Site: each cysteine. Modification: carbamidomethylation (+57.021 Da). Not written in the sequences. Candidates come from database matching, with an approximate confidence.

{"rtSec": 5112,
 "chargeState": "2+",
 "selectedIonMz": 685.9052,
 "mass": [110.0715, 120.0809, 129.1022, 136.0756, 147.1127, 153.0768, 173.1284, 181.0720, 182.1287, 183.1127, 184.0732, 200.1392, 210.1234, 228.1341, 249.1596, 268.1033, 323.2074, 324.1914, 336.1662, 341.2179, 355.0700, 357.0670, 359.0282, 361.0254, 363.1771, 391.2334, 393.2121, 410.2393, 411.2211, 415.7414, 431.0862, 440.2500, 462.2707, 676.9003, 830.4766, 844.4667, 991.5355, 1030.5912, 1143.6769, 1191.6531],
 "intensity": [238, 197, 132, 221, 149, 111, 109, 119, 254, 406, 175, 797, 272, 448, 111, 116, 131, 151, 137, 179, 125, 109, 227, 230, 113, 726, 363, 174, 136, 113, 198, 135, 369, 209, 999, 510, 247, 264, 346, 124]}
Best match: QVLSLPTAVAPFK
Assignment confidence: high
PTMs: none | Elemental formula: C65H107N15O17 | Precursor mass error: -0.8 ppm | Intensity explained: 58% | Precursor neutral mass: 1369.796 Da | Order not fixed by the main ion series: Q1-V2, S4-L5, P6-V9, P11-F12
Peak identities:
ion	m/z
y1+	147.1127
y3+	391.2334
y4+	462.2707
y8+	830.4766
y8++	415.7414
y10+	1030.5912
y11+	1143.6769
b2+	228.1341
b3+	341.2179
y1-H2O+	129.1022
b2-H2O+	210.1234
b3-H2O+	323.2074
b3-NH3+	324.1914
b4-H2O+	410.2393
b4-NH3+	411.2211
a2+	200.1392
parent-H2O++	676.9003
internal PTAVA	440.2500
immonium F	120.0809

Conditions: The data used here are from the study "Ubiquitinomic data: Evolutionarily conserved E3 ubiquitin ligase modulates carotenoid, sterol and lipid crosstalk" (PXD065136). Source species: Phaffia rhodozyma. Sample details: strain: CBS 6938; material: cells; time: 12 h culture; extract: K-ε-GG ubiquitin remnant peptide enrichment. Digested with trypsin. MS2 spectra: HCD, acquired on Q Exactive HF-X.